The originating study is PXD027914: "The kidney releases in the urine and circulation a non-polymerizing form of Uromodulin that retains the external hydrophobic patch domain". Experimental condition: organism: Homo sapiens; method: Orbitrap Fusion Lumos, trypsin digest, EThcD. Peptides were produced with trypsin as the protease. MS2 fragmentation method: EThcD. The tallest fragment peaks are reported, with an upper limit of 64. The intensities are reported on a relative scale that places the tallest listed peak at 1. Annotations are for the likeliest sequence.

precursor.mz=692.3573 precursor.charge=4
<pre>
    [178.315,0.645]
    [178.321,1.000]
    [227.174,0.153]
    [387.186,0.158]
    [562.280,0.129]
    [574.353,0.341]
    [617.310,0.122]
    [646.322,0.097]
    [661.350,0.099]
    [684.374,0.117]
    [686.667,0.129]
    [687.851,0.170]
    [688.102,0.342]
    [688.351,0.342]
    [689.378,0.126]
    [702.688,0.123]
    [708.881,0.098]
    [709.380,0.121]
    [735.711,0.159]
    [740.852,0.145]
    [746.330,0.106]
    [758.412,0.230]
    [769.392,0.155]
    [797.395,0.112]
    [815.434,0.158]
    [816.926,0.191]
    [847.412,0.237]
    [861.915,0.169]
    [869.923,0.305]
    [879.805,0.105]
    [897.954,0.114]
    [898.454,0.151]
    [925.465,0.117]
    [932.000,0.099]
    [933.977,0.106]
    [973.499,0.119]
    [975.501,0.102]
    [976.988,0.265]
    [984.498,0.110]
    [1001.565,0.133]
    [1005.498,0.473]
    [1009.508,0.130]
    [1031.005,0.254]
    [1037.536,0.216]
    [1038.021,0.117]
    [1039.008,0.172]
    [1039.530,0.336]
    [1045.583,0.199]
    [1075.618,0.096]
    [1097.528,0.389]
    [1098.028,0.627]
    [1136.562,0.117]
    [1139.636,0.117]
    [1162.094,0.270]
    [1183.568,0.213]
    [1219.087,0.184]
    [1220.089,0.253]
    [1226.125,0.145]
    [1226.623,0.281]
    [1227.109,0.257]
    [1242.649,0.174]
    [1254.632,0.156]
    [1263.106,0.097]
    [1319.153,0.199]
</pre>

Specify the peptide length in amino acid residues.
A total of 26 residues.

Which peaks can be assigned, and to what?
562.28: y5
661.35: y6
869.92: y16(2+)
933.98: y17(2+)
1227.11: y23(2+)
847.41: y24(3+)
758.41: z7
815.43: z8
973.50: z10
1136.56: z11
740.85: z14(2+)
797.40: z15(2+)
861.92: z16(2+)
975.50: z18(2+)
1097.53: z20(2+)
1183.57: z22(2+)
1219.09: z23(2+)
227.17: b2
574.35: c6
689.38: c7
1045.58: c10
708.88: c13(2+)
897.95: c16(2+)
976.99: c18(2+)
1005.50: c19(2+)
1162.09: c22(2+)
1226.13: c23(2+)
1254.63: c24(2+)
1319.15: c25(2+)
925.47: y17-NH3(2+)
687.85: p-H2O(4+)
688.10: p-NH3(4+)
688.35: p-NH3(4+) M+1
709.38: c13(2+) M+1
898.45: c16(2+) M+1
1098.03: z20(2+) M+1
1226.62: c23(2+) M+1

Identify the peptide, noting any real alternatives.
IISAATDEVKEIESQYASGLVTQGEK (99%)

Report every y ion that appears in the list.
y5, y6, y16, y17, y23 and y24.